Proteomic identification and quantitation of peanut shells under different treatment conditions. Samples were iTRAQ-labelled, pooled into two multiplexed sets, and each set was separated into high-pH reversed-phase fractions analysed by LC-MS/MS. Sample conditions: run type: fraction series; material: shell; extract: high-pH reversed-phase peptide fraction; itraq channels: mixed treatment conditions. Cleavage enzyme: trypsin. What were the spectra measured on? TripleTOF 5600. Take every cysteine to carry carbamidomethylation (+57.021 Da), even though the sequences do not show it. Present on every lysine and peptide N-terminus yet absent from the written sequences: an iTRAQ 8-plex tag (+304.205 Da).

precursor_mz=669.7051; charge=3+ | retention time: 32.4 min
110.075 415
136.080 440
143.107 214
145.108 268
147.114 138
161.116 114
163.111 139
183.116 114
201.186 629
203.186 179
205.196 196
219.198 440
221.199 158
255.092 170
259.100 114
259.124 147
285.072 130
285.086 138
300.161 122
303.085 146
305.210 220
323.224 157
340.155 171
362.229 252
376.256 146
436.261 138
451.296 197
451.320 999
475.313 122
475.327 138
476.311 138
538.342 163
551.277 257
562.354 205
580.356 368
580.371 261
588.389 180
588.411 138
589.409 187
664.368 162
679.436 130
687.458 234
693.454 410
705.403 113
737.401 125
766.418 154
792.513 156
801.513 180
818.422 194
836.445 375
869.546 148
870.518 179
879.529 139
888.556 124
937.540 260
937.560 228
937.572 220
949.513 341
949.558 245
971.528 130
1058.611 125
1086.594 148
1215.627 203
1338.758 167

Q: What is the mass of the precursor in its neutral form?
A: Taking the proton mass 1.00728 off the m/z and then multiplying by 3 gives 2006.093 Da.

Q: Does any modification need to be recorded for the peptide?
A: No reportable modification.

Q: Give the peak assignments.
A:
| m/z | ion |
|---|---|
| 451.320 | y(1) +K |
| 580.356 | y(2) +E |
| 693.454 | y(3) +L |
| 792.513 | y(4) +V |
| 1058.611 | y(6) +HE |
| 436.261 | b(1) +M |
| 551.277 | b(2) +D |
| 664.368 | b(3) +L |
| 836.445 | b(5) +TA |
| 1086.594 | b(7) +IH |
| 1215.627 | b(8) +E |
| 562.354 | y(2)-18 |
| 818.422 | b(5)-18 |
| 705.403 | b(10)-18^2+ |

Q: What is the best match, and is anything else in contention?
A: MDLTAIHEVLEK (almost certain, 99%)

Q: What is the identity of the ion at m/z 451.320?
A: The peak at m/z 451.320 is the ion y(1), which here means the last residue (K), charge 1+.

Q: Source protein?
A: non-specific serine/threonine protein kinase (Ahy_B03g064101, A0A444ZYU5), residues 343 to 354 (other genes whose proteins hold it: 1).

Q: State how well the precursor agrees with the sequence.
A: The deviation from the calculated m/z of 669.7183 is -19.8 ppm.

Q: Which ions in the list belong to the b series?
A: b1, b2, b3, b5, b7 and b8.